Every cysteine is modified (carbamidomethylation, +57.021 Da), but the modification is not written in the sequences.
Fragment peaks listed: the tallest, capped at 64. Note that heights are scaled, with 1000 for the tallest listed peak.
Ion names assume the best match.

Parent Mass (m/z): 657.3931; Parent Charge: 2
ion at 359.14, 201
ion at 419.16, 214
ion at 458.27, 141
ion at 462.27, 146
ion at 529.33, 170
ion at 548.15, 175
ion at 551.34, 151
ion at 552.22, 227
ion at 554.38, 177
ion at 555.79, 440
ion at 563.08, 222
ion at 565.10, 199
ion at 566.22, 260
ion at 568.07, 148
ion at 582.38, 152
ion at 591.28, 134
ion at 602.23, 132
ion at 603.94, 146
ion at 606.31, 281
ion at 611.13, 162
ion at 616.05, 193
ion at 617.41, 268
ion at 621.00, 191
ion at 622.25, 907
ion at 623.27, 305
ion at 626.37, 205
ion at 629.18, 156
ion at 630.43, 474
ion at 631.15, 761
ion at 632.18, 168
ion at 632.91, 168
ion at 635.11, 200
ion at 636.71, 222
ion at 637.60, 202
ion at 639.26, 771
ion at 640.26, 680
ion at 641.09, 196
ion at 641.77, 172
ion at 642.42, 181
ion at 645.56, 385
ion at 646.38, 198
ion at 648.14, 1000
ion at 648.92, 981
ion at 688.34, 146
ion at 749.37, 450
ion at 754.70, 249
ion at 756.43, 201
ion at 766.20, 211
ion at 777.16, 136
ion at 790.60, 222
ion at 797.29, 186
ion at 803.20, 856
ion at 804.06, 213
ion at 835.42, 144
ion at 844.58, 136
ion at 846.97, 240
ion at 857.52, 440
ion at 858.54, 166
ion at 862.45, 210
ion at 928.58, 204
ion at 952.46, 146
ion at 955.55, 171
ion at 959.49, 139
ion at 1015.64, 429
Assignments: 359.14 y3 +LVK, 458.27 y4 +V, 529.33 y5 +A, 642.42 y6 +I, 756.43 y7 +N, 857.52 y8 +T, 928.58 y9 +A, 1015.64 y10 +S, 955.55 b11, 648.14 p-H2O++, 858.54 y8 isotope
Interpretation: LGGASATNIAVLVK, probability 99%
PTMs: none; Elemental formula: C58H104N16O18; Theoretical neutral mass: 1312.7715 Da; Explained intensity: 18%; Observed mass: 1312.772 Da; Order not fixed by the main ion series: L1-A4, L12-K14

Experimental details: Protease used: trypsin. Fragmented using CID. Fragment masses are of low resolution, good to about 0.5 m/z.